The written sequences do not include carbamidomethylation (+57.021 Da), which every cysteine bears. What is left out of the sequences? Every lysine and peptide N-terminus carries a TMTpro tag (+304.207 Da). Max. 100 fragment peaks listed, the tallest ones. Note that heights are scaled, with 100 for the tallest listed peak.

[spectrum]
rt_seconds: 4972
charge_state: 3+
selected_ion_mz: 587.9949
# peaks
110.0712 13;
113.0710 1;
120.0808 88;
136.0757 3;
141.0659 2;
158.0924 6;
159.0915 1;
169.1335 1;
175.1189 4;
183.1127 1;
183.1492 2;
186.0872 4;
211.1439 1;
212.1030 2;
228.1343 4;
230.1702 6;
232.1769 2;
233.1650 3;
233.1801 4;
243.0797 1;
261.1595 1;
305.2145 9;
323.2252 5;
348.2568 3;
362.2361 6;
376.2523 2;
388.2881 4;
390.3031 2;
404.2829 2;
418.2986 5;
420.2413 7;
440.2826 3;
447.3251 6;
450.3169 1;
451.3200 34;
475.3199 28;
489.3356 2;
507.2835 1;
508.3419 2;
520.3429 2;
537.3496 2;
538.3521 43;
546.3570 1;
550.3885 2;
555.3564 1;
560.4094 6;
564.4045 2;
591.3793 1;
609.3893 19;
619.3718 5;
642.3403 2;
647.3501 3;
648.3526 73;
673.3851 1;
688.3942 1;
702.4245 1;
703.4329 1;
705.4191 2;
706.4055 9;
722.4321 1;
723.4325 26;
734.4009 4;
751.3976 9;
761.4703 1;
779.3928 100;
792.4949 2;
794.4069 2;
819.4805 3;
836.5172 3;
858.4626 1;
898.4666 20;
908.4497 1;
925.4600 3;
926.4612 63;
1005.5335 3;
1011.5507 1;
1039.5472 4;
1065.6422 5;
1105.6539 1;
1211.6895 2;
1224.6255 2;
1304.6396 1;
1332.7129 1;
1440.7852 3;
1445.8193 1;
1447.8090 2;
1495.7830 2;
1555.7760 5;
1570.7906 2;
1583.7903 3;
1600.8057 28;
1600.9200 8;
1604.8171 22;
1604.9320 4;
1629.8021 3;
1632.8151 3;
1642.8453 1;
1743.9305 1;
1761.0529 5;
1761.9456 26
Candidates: {"DLDMFINASK": 0.99}
PTMs: only the fixed ones
Chemical formula: C66[13C]14H130N14[15N]4O23S
Error: +0.0 ppm
Cleavages seen: 8 of 9
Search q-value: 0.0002
Protein: Attractin (Atrn, Q99J86)
Position in protein: 1195-1204
Taxon: Rattus norvegicus
Observed mass: 1760.963 Da
Stretches of unproven order: L2-D3
Fragment matches:
| m/z | ion |
|---|---|
| 120.0808 | imm(F) |
| 158.0924 | internal NA-CO |
| 186.0872 | internal NA |
| 228.1343 | internal IN |
| 233.1650 | internal FI-CO |
| 261.1595 | internal FI |
| 305.2145 | cleaved tag |
| 420.2413 | b1 |
| 451.3200 | y1 |
| 520.3429 | y2-H2O |
| 538.3521 | y2 |
| 591.3793 | y3-H2O |
| 609.3893 | y3 |
| 648.3526 | b3 |
| 705.4191 | y4-H2O |
| 706.4055 | y4-NH3 |
| 723.4325 | y4 |
| 751.3976 | a4 |
| 779.3928 | b4 |
| 836.5172 | y5 |
| 898.4666 | a5 |
| 908.4497 | b5-H2O |
| 926.4612 | b5 |
| 1011.5507 | a6 |
| 1039.5472 | b6 |
| 1224.6255 | b8 |

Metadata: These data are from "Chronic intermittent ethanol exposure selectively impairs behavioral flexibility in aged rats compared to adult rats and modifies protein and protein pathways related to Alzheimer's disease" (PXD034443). Sample origin: Rattus norvegicus. Experimental condition: material: hippocampus; time: aged (70 weeks old at start); tmt mix: ethanol gavage and water gavage rats; fraction: 8. Peptides were produced with trypsin as the protease. Instrument for these spectra: Q Exactive HF.